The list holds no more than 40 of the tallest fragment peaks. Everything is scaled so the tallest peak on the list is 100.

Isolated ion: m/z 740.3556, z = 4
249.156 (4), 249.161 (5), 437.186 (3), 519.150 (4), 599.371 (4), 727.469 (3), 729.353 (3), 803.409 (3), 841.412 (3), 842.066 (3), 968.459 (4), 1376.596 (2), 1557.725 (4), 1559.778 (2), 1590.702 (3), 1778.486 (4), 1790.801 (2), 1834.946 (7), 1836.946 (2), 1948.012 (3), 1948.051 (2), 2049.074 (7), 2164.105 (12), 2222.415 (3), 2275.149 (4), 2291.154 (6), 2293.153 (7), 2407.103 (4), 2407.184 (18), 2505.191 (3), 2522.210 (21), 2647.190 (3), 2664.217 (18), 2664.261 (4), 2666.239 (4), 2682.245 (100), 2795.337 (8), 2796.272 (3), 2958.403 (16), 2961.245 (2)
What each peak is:
599.371 y5
727.469 y6 +K
1834.946 y15
1948.012 y16 +I
2049.074 y17 +T
2164.105 y18 +D
437.186 b3 +YIC(+57.02)
2682.245 b22
2275.149 y19-17
2664.217 y22-17
2664.261 b22-18
249.161 a2
Leading candidate: YIC(+57.02)DNQDTISSKLKEC(+57.02)C(+57.02)DKPLLEK with an M+1 precursor [very low, 35%] / YIC(+57.02)DNQ(+0.98)DTISSKLKEC(+57.02)C(+57.02)DKPLLEK [very low, 35%] / YIC(+57.02)DN(+0.98)QDTISSKLKEC(+57.02)C(+57.02)DKPLLEK [very low, 20%]
Protein's organism: Bos taurus

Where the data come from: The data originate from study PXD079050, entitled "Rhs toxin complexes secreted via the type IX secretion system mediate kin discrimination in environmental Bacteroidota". The material is from Chryseobacterium nematophagum. Experimental condition: material: culture supernatant (secreted proteins); time: overnight culture; extract: TCA precipitation. Digest: trypsin. Which instrument? timsTOF HT.